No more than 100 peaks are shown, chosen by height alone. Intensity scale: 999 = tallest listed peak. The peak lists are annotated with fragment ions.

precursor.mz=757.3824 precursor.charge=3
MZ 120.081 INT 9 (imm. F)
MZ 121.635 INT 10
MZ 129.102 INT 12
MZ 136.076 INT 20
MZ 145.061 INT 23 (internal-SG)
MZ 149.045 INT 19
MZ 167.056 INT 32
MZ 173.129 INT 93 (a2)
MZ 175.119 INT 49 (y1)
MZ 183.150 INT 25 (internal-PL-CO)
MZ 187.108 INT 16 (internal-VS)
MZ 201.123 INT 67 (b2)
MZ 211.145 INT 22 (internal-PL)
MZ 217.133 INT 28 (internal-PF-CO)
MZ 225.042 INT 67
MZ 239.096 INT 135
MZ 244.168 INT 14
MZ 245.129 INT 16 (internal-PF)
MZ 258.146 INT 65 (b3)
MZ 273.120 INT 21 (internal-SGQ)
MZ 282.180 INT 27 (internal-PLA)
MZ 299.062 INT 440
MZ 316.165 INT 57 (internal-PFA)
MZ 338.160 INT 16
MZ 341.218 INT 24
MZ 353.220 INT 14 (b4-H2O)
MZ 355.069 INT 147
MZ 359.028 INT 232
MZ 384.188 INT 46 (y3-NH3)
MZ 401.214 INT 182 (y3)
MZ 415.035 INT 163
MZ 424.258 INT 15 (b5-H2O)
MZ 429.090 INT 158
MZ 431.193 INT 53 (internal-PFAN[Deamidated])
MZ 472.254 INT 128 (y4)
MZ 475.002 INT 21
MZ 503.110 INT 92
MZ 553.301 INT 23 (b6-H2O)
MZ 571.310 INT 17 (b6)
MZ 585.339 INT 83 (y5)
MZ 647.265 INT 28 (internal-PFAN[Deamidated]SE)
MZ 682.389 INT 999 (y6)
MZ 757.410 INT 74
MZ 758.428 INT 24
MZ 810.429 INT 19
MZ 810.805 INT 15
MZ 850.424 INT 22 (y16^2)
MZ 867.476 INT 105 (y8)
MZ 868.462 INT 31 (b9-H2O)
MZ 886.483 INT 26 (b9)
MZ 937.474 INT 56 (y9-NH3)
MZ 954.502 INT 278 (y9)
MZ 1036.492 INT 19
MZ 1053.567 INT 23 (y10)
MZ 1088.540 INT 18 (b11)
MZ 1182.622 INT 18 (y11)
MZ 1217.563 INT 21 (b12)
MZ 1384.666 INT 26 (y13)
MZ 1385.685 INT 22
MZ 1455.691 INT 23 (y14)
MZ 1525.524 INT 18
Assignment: SIGLAEPFAN[Deamidated]SEVSGQPLAPER
Confidence in the match: probable
Close rivals: nothing close
Theoretical neutral mass: 2269.1226 Da
Precursor mass error: +1.2 ppm
Matched intensity: 61%
Source protein: Protein PRRC2C-like (LOC113493000, A0A7E5VE28)
Measured neutral mass: 2269.125 Da
Stretches of unproven order: S1-I2, L4-E6, P7-F8, N10-S11, G15-Q16, P20-E21

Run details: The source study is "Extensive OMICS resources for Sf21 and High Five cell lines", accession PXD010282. The study covers Spodoptera frugiperda and Trichoplusia ni. Cleavage enzyme: trypsin. Charge deconvolution was applied to those fragments whose charge was readable.